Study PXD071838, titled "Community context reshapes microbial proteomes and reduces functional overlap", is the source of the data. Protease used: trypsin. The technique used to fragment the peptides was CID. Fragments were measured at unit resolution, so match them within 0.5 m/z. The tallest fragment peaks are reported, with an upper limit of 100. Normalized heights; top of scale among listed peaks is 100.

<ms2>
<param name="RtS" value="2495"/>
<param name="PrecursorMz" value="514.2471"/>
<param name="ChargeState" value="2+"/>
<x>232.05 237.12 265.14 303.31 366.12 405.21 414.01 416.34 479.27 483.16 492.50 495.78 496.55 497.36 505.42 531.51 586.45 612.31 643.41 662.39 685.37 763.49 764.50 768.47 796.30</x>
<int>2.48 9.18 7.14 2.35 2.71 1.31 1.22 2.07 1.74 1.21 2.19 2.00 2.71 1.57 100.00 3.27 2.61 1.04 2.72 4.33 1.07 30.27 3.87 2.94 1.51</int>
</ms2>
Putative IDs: {"TYTMDLAGR": 0.99}
Chemical formula: C43H70N12O15S; Calculated monoisotopic mass: 1026.4804 Da; Backbone bonds with an ion: 6 of 8; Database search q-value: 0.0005; Protein's organism: Butyrivibrio fibrisolvens; Precursor neutral mass: 1026.480 Da
Fragment ions: 505.42 = precursor-H2O++, 763.49 = y7, 237.12 = a2, 265.14 = b2, 662.39 = y6, 764.50 = y7 isotope, 531.51 = y5, 768.47 = a7, 366.12 = b3, 232.05 = y2, 303.31 = y3, 416.34 = y4, 479.27 = b4-H2O, 612.31 = b5